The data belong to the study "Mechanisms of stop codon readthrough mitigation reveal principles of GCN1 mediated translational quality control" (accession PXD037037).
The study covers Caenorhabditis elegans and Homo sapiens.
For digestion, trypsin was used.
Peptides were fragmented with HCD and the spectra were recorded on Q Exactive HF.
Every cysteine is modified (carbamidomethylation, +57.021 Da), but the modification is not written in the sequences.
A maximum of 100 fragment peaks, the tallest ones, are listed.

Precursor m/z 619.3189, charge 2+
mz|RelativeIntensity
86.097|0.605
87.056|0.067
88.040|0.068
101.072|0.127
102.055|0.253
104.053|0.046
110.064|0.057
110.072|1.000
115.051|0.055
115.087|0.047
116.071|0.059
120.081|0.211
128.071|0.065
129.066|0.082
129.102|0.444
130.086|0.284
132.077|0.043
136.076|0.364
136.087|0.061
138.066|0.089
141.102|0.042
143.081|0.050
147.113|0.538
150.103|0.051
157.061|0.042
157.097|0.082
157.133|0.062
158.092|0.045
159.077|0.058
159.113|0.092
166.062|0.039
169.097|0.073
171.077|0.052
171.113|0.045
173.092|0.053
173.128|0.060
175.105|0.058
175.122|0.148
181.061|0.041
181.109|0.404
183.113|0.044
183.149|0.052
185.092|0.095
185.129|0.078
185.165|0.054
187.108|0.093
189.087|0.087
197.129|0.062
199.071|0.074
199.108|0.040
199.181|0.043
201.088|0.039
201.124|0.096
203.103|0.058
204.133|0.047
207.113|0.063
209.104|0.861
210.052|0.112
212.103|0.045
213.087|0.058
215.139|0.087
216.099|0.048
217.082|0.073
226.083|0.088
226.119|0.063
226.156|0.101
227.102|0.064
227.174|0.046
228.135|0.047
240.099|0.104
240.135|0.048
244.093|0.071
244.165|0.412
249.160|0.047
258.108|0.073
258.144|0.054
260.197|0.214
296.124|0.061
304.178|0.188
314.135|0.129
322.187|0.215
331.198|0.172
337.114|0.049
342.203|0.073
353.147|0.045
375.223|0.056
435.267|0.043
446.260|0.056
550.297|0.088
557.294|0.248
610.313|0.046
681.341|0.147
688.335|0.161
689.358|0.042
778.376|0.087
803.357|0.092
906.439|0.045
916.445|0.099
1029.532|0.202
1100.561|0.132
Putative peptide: HAILDMPESPK, 99%
Modified residues: none | Elemental formula: C54H88N14O17S | Calculated mass: 1236.6173 Da | Precursor error: +4.8 ppm | Matched intensity: 64% | Backbone bonds with an ion: 9 of 10 | Protein: CDK5RAP3 protein homolog (cdkr-3, Q9U2Y2) | Precursor neutral mass: 1236.623 Da | Order not fixed by the main ion series: P7-E8
Matched peaks: imm(L/I) at 86.097; imm(D) at 88.040; imm(E) at 102.055; imm(M) at 104.053; imm(H) at 110.072; y1-H2O at 129.102; y1-NH3 at 130.086; y1 at 147.113; internal SP-CO at 157.097; internal AI-CO at 157.133; a2 at 181.109; internal SP at 185.092; internal AI at 185.129; internal ES-CO at 189.087; internal ES-H2O at 199.071; internal PE-CO at 199.108; internal IL-CO at 199.181; b2 at 209.104; internal ES at 217.082; y2-H2O at 226.156; internal PE at 227.102; internal IL at 227.174; y2 at 244.165; internal PES-H2O at 296.124; b3-H2O at 304.178; internal PES at 314.135; b3 at 322.187; y3 at 331.198; internal ILD at 342.203; b4 at 435.267; b5 at 550.297; y5 at 557.294; precursor-H2O²⁺ at 610.313; b6 at 681.341; y6 at 688.335; y7 at 803.357; y8 at 916.445; y9 at 1029.532; y10 at 1100.561